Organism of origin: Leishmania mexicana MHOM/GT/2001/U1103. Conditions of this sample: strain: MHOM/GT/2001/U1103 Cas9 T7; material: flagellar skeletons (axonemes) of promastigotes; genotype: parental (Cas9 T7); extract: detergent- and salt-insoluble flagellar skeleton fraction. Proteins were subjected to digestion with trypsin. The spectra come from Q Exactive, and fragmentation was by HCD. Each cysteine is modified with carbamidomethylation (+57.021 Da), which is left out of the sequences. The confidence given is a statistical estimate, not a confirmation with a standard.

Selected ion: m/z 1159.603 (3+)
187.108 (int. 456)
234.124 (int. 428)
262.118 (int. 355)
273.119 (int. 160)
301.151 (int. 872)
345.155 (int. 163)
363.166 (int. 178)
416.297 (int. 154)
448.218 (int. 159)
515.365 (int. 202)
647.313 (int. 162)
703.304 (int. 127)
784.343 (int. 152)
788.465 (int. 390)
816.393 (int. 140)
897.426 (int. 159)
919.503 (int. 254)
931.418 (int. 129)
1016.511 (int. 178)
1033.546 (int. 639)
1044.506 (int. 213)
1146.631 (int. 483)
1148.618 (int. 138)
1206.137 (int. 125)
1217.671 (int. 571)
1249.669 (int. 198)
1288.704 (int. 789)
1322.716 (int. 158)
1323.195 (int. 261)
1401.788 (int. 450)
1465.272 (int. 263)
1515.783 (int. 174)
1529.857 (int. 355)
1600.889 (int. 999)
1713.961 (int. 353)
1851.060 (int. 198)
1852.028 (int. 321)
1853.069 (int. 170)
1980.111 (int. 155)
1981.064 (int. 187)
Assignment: SVNFTGNLFSTESLEHIAQLAALNMGSEVLKR, secure
Modifications: none | Elemental formula: C152H246N42O49S | Calculated monoisotopic mass: 3475.7770 Da | Share of listed intensity explained: 74% | Backbone bonds with an ion: 15 of 31 | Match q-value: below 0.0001 | Protein: Paraflagellar rod component (LMXM_36_4230, E9ATK7) | Position in protein: 869-900 | Species: Leishmania mexicana | Precursor neutral mass: 3475.787 Da
Interpreted peaks:
  187.108 b2
  234.124 int(NF-CO)
  262.118 int(NF)
  273.119 int(TGN)
  301.151 b3
  345.155 int(NFT-H2O)
  363.166 int(NFT)
  416.297 y3
  448.218 b4
  515.365 y4
  703.304 b7-NH3
  788.465 y7
  816.393 b8-NH3
  919.503 y8
  1016.511 y9-NH3
  1033.546 y9
  1146.631 y10
  1217.671 y11
  1288.704 y12
  1401.788 y13
  1529.857 y14
  1600.889 y15
  1713.961 y16